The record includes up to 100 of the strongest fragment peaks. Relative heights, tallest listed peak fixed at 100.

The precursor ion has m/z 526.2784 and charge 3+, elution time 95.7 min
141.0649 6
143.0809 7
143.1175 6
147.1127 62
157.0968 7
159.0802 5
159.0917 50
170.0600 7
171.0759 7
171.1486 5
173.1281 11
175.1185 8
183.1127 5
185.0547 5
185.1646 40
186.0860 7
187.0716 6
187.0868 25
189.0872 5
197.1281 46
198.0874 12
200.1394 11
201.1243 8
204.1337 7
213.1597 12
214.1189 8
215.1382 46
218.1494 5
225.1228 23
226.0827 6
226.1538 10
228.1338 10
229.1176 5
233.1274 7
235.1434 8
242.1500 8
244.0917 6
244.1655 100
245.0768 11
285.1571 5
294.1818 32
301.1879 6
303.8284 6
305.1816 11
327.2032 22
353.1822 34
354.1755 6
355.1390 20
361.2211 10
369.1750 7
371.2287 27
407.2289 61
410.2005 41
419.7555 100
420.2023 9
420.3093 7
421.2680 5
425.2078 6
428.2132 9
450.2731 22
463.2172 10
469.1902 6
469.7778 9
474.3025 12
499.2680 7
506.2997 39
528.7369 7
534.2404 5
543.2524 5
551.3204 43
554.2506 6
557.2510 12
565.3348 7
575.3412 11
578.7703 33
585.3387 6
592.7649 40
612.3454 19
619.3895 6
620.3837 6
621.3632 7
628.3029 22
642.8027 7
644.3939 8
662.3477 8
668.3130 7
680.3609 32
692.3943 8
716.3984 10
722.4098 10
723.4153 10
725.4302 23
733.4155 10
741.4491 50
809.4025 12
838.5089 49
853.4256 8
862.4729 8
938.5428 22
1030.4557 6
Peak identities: y1 (147.1127) | y2 (244.1655) | y3 (407.2289) | y4 (506.2997) | y5 (619.3895) | y6 (733.4155) | y7 (862.4729) | b4 (428.2132) | y2-H2O (226.1538) | y6-NH3 (716.3984) | b2-H2O (225.1228) | b3-H2O (353.1822) | b4-H2O (410.2005) | a2 (215.1382) | internal QGV (285.1571) | internal NLV (327.2032)
Possible sequences:
1. EIQGVSTENLVYPK (99%)
Modified residues: none
Chemical formula: C70H113N17O24
Monoisotopic mass: 1575.8144 Da
Precursor mass error: -0.7 ppm
Matched intensity: 29%
Bonds covered: 8 of 13
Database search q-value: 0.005
Protein match: Outer membrane beta-barrel domain-containing protein (Bd0829, Q6MPL9)
Protein positions: 149-162
Species: Bdellovibrio bacteriovorus
Measured neutral mass: 1575.813 Da
Residues whose order the peaks leave open: E1-G4, V5-T7

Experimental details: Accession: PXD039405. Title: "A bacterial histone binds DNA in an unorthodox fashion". Conditions of this sample: organism: Bdellovibrio bacteriovorus; material: cells; extract: whole cell extract; method: Q Exactive, HCD, 120 min gradient. Cleaved with trypsin. These are HCD spectra.